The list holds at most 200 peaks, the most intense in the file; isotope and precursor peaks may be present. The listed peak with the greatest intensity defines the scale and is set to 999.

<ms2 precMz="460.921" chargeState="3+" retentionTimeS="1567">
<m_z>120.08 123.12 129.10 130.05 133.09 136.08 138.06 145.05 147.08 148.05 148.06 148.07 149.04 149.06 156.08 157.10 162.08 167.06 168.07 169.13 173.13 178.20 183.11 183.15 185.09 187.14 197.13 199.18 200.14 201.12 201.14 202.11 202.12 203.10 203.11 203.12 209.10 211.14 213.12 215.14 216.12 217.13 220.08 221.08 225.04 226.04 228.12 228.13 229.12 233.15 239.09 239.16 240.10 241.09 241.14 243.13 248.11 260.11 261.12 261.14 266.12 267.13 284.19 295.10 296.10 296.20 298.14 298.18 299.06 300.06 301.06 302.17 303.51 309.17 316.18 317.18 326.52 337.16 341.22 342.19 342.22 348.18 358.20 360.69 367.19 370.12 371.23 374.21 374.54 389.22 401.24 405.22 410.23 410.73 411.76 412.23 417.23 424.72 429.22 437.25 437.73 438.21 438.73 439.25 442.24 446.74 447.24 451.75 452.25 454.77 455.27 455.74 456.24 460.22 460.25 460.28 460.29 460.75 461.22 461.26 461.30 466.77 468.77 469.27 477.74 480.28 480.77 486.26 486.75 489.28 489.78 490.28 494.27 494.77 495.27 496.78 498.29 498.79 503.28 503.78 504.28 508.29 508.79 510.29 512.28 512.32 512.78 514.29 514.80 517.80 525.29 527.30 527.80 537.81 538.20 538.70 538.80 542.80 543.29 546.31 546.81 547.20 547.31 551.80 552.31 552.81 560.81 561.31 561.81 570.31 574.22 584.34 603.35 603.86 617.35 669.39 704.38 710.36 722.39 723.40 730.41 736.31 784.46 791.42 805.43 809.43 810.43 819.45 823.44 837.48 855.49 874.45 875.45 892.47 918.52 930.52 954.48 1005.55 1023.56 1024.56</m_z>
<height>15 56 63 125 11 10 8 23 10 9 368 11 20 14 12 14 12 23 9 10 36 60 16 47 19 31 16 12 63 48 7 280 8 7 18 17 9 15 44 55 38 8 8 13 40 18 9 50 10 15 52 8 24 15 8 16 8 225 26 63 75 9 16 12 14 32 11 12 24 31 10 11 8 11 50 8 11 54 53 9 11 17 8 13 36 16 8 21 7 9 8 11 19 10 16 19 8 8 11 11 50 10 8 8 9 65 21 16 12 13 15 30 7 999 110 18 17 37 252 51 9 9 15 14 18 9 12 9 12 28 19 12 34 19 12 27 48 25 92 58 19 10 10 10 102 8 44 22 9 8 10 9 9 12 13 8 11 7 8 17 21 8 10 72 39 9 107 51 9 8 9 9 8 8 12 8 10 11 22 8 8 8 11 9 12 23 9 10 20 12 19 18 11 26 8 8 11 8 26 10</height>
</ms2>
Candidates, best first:
  AGHATGKVTISPIE, 0.99
PTMs: none
Theoretical neutral mass: 1379.7409 Da
Intensity explained: 25%
Neutral mass: 1379.741 Da
Explained peaks:
ion	m/z
y1-H2O	130.05
y1	148.06
y1 M+1	149.06
y2-H2O	243.13
b3-H2O	248.11
y2	261.14
b3	266.12
b3 M+1	267.13
int(ISP)	298.18
int(TIS)	302.17
a4	309.17
b4	337.16
y3	358.20
int(VTIS)	401.24
b9(2+)	412.23
b5	438.21
b10(2+)	468.77
b10(2+) M+1	469.27
b11-H2O(2+)	503.28
b11-H2O(2+) M+1	503.78
b11-H2O(2+) M+2	504.28
b11(2+)	512.28
b11(2+) M+1	512.78
b12-H2O(2+)	551.80
b12-H2O(2+) M+1	552.31
b12-H2O(2+) M+2	552.81
b12(2+)	560.81
b12(2+) M+1	561.31
b12(2+) M+2	561.81
b13(2+)	617.35
b8-H2O	704.38
b8	722.39
b8 M+1	723.40
b9-H2O	805.43
b9	823.44
b10-H2O	918.52
b11-H2O	1005.55
b11	1023.56
b11 M+1	1024.56

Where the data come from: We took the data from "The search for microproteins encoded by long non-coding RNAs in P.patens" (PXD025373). Source organism: Physcomitrium patens. Sample details: material: gametophore; extract: endogenous peptides. The samples were not digested with a protease. The peptide ions were fragmented by HCD; the mass spectrometer was Q Exactive HF.